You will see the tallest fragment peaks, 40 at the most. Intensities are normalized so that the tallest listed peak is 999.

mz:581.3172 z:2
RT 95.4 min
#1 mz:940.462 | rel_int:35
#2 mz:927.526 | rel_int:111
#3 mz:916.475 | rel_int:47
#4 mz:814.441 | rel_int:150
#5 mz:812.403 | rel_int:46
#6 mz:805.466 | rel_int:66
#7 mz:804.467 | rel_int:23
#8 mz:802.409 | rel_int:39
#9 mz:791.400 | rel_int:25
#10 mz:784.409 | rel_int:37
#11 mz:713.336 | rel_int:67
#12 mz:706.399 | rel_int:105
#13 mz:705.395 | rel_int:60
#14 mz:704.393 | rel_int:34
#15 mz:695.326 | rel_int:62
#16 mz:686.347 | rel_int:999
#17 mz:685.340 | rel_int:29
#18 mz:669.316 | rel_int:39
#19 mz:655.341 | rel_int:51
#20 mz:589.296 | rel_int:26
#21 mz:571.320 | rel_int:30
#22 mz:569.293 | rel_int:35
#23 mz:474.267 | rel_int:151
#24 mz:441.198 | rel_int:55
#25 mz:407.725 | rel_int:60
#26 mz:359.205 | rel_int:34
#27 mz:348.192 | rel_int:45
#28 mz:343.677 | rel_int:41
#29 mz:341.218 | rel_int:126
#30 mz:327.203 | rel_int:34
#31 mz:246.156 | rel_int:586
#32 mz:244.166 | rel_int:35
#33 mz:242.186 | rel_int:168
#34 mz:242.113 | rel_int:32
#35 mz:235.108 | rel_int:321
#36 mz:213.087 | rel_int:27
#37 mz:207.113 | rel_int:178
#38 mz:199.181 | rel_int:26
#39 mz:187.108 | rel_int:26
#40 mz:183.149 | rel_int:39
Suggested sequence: YALKPDLDAR
Estimated confidence: 99%
PTMs: none; Theoretical neutral mass: 1160.6190 Da; Backbone bonds with an ion: 6 of 9; From protein: DsrH protein (dsrH, Q8KE35); Taxon: Chlorobaculum tepidum; Residues the ladder does not order: Y1-A2, L7-D8, A9-R10
Fragment assignments:
mz,ion
246.156,y2
474.267,y4
589.296,y5
686.347,y6
343.677,y6 2+
814.441,y7
407.725,y7 2+
927.526,y8
235.108,b2
348.192,b3
916.475,b8
669.316,y6-NH3
207.113,a2
213.087,PD internal
242.186,LK internal
441.198,PDLD internal

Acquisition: The analysed material came from Chlorobaculum tepidum TLS. Label-free proteomics of the green sulfur bacterium Chlorobaculum tepidum at different metabolic states: sulfur production (10 h), start (20 h) and end (40 h) of sulfur consumption after incubation. Whole cell lysates and purified extracellular sulfur globules were analysed. Sample conditions: material: whole cell lysate; time: 20 hours post incubation. Digestion protease: trypsin. Fragmentation | HCD.